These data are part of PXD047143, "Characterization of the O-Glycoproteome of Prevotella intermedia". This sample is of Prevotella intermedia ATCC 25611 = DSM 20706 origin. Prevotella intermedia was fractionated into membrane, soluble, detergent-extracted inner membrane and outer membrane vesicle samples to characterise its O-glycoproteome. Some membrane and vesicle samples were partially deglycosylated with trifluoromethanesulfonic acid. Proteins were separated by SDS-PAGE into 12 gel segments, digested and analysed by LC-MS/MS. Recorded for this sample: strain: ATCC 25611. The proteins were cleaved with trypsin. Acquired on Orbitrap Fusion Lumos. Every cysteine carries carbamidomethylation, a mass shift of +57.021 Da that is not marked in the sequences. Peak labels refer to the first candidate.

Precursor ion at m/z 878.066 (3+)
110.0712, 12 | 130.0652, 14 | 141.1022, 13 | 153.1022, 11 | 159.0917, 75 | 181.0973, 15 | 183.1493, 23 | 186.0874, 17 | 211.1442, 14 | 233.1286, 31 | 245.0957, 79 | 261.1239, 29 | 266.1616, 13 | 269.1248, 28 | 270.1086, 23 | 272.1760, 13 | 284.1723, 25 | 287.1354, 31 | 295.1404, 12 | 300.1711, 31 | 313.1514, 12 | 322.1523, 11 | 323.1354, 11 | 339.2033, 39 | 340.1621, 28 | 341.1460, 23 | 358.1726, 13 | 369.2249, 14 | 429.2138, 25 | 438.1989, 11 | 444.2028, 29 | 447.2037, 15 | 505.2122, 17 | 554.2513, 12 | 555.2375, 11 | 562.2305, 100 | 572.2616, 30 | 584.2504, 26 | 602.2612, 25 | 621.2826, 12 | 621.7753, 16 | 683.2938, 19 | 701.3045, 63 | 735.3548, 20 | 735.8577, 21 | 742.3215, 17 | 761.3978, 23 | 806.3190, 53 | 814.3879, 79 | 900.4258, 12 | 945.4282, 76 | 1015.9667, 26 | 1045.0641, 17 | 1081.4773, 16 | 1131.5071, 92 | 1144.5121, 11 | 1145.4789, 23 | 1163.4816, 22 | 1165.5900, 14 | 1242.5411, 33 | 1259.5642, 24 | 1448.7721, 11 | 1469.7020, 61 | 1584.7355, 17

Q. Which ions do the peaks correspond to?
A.
284.1723 y2 +HK
444.2028 y3 +C
572.2616 y4 +Q
701.3045 y5 +E
814.3879 y6 +I
945.4282 y7 +M
1131.5071 y8 +W
1259.5642 y9 +Q
1469.7020 y11 +PL
735.3548 y11++
1584.7355 y12 +D
1015.9667 y15++ +PYW
186.0874 b2 +QG
287.1354 b3 +T
358.1726 b4 +A
602.2612 b6 +PM(+15.99)
1163.4816 b10
266.1616 y2-H2O
554.2513 y4-H2O
555.2375 y4-NH3
683.2938 y5-H2O
621.2826 y9-H2O++
621.7753 y9-NH3++
269.1248 b3-H2O
270.1086 b3-NH3
340.1621 b4-H2O
341.1460 b4-NH3
438.1989 b5-NH3
584.2504 b6-H2O
1145.4789 b10-H2O
183.1493 int. PL-CO
211.1442 int. PL
233.1286 int. PY-CO
245.0957 int. PM(+15.99)
261.1239 int. PY
339.2033 int. PLQ
447.2037 int. PYW
505.2122 int. PM(+15.99)PY
562.2305 int. PYWD
806.3190 int. PM(+15.99)PYWD
110.0712 immonium H
159.0917 immonium W
735.8577 y11++ isotope

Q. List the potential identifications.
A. QGTAPM(+15.99)PYWDPLQWMIEQCHK (99%)

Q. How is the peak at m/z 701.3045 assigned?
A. m/z 701.3045 is identified as y5, representing the last 5 residues (EQCHK), charge 1+.

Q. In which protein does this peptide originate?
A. Uncharacterized protein (CTM46_05845, A0A2D3LK99), residues 101 to 121 (shared; other genes: 12).